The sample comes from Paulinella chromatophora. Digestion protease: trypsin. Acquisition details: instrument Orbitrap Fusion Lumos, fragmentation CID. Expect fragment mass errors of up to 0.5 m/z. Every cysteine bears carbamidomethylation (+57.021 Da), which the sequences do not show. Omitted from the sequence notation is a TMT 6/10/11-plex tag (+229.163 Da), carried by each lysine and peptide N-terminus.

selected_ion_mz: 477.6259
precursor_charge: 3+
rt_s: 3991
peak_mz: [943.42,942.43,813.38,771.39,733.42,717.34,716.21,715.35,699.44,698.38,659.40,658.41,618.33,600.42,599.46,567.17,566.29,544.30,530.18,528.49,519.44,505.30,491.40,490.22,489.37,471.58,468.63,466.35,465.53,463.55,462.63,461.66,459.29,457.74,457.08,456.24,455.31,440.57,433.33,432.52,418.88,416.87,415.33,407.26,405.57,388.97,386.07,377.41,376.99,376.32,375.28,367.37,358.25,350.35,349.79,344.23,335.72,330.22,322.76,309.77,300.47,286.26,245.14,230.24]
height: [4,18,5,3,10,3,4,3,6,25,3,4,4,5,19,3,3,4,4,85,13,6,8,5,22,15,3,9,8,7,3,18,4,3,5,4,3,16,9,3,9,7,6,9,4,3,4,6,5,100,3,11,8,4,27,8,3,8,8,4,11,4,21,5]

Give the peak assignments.
376.32 is y1; 489.37 is y2; 245.14 is y2^2; 618.33 is y3; 733.42 is y4; 367.37 is y4^2; 416.87 is y5^2; 599.46 is b3; 698.38 is b4; 349.79 is b4^2; 813.38 is b5; 407.26 is b5^2; 942.43 is b6; 528.49 is b7^2; 519.44 is b7-18^2; 330.22 is a1; 490.22 is y2+i; 699.44 is b4+i; 943.42 is b6+i

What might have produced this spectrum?
QQIVDELK 99%

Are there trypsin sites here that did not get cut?
No.

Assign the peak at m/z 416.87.
The signal at m/z 416.87 is annotated y5^2: the last 5 residues (VDELK), charge 2+.

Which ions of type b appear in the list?
b3, b4, b5, b6 and b7.

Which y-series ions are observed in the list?
y1, y2, y3, y4 and y5.